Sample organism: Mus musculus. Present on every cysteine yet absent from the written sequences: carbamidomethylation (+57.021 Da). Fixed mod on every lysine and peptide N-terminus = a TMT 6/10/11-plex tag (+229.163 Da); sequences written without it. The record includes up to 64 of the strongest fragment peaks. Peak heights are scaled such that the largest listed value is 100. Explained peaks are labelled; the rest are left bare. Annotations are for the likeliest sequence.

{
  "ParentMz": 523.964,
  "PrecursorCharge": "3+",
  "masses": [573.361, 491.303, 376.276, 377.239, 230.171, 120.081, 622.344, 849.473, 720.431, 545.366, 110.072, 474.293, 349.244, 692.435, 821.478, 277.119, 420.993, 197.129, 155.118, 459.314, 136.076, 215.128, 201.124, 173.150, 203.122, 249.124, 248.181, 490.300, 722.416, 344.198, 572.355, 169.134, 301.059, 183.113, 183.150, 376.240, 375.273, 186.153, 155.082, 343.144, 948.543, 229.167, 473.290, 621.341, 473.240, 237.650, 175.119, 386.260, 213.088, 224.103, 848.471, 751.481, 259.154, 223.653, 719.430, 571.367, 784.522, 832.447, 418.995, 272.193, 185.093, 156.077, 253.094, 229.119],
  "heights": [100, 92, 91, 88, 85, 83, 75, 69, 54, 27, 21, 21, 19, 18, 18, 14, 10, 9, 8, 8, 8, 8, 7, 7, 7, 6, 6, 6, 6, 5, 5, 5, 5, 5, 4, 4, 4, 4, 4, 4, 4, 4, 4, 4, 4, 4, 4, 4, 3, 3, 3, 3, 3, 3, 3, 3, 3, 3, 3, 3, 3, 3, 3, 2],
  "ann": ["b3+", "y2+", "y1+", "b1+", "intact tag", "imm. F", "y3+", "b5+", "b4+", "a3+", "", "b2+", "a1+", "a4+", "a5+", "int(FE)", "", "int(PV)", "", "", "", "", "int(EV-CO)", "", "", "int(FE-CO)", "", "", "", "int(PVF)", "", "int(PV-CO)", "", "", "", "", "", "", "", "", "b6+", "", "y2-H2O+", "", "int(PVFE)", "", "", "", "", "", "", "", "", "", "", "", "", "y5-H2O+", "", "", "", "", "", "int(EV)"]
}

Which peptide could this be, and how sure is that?
1) FPVFEVMN[Deamidated]K, 99%

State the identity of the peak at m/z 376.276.
The peak at m/z 376.276 comes from y1+, that is, the last residue (K), charge 1+.

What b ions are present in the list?
b1, b2, b3, b4, b5 and b6.

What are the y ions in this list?
y1, y2 and y3.

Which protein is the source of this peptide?
Sodium channel protein type 7 subunit alpha (Scn7a, B1AYL1), residues 1096 to 1104.